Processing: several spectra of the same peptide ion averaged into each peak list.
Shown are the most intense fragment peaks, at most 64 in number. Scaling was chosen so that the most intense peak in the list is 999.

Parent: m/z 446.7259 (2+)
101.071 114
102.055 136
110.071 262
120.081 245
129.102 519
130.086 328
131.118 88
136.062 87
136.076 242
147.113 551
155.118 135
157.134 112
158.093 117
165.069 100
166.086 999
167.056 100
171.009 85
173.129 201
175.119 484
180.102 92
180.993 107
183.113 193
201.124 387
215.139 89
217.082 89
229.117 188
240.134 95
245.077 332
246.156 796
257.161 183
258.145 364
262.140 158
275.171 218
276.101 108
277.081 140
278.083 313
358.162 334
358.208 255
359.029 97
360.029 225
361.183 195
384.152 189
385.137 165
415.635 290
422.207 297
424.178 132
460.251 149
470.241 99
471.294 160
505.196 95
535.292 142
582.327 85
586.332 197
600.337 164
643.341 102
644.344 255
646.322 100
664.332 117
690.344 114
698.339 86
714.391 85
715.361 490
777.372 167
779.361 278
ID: IDELM[Oxidation]QK, probability 0.99
Modifications: oxidation on M5; Elemental formula: C37H65N9O14S; Bonds covered: 6 of 6; Protein's organism: Escherichia coli; Residues the ladder does not order: none
Annotated peaks: 147.11 is y1, 275.17 is y2, 422.21 is y3, 535.29 is y4, 664.33 is y5, 779.36 is y6, 229.12 is b2, 358.16 is b3, 129.10 is y1-H2O, 130.09 is y1-NH3, 257.16 is y2-H2O, 258.15 is y2-NH3, 358.21 is y3-CH4SO, 471.29 is y4-CH4SO, 600.34 is y5-CH4SO, 646.32 is y5-H2O, 715.36 is y6-CH4SO, 201.12 is a2, 505.20 is internal-DELM[Oxidation], 101.07 is imm. Q, 102.06 is imm. E

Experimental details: The sample material stems from Escherichia coli. Ion dissociation was performed by HCD.